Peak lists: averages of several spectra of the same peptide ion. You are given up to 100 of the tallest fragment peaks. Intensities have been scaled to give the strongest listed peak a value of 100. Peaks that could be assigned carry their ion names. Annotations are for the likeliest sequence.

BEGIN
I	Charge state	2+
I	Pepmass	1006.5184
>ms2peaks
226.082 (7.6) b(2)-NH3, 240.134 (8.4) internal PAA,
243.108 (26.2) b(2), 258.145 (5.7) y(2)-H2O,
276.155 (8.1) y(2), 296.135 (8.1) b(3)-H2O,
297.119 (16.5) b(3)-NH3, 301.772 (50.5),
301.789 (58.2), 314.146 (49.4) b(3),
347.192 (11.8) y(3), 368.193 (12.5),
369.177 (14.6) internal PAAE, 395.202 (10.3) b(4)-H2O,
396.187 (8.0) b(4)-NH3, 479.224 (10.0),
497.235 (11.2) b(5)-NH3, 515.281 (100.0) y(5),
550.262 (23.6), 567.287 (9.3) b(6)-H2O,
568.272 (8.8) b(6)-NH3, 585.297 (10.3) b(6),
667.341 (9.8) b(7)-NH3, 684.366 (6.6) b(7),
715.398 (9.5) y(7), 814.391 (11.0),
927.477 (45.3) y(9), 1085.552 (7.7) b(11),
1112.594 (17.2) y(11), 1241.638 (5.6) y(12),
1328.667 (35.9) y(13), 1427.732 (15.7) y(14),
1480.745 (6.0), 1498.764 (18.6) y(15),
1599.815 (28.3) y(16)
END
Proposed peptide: QNAVTAVSEGKPDSIPAAEK
Reliability: 0.99
Modifications: none | Monoisotopic mass: 2011.0222 Da | Intensity explained: 75% | Bond coverage: 13 of 19 | Protein match: Ancillary SecYEG translocon subunit (yfgM, P76576) | Protein positions: 58-77 | Taxon: Escherichia coli | Stretches of unproven order: Q1-N2, G10-K11, P12-D13, S14-I15, P16-A17, E19-K20

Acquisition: The sample was obtained from Escherichia coli. Peptide fragmentation: HCD.